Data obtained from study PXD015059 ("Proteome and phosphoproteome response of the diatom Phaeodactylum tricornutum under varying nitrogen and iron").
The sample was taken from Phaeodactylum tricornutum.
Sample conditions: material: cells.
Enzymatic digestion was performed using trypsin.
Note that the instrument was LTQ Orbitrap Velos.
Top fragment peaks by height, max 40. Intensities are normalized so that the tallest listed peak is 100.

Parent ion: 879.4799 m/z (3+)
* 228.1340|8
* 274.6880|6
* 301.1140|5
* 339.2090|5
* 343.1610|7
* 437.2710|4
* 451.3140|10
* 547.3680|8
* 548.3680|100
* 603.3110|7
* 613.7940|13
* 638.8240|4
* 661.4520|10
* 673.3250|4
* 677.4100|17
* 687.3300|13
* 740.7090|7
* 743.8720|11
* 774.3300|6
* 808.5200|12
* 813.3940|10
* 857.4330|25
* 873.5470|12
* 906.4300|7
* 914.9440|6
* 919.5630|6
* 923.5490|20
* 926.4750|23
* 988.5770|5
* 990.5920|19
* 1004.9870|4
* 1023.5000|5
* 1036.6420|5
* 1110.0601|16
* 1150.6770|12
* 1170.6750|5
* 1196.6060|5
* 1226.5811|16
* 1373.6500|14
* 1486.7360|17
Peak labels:
y(1)	451.3140
y(2)	548.3680
y(2) 2+	274.6880
y(3)	661.4520
y(4)	808.5200
y(5)	923.5490
y(6)	1036.6420
y(7)	1150.6770
b(4)	813.3940
b(5)	926.4750
b(8)	1226.5811
b(9)	1373.6500
b(10)	1486.7360
int IN	228.1340
int GQD	301.1140
int NLD	343.1610
Likeliest peptide: [iTRAQ8plex]-DYTEIGQDFINLDFIPK[iTRAQ8plex]
Probability correct: 0.99
Also possible: -
Elemental formula: C108[13C]14H186N26[15N]2O36
Theoretical neutral mass: 2635.3995 Da
Explained intensity: 56%
Backbone bonds with an ion: 11 of 16
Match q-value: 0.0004
Source protein: ABC1 atypical kinase-like domain-containing protein (PHATR_46850, B5Y3Z3)
Precursor neutral mass: 2635.418 Da